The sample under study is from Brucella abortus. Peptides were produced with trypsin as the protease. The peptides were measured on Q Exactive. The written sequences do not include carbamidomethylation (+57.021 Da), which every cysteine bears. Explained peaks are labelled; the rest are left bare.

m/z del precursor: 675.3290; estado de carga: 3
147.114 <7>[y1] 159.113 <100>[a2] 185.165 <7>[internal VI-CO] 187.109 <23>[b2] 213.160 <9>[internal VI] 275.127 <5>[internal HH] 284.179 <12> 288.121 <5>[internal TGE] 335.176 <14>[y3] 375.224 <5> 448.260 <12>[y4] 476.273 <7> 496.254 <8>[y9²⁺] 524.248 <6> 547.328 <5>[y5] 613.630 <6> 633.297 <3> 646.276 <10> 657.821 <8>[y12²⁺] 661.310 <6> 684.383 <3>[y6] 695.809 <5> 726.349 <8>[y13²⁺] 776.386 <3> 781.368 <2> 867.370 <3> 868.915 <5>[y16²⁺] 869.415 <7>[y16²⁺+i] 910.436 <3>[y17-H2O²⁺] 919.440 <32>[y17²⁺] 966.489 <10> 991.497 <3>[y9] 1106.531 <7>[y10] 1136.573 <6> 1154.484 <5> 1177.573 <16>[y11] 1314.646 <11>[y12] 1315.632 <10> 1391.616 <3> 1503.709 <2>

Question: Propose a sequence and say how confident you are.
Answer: SVTGEVHHADSGYHVIGMK
Assignment confidence: 0.99
Next best: -

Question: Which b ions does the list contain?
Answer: b2.

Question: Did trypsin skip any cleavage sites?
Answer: No, none.

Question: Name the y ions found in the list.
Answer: y1, y3, y4, y5, y6, y9, y10, y11, y12, y13, y16 and y17.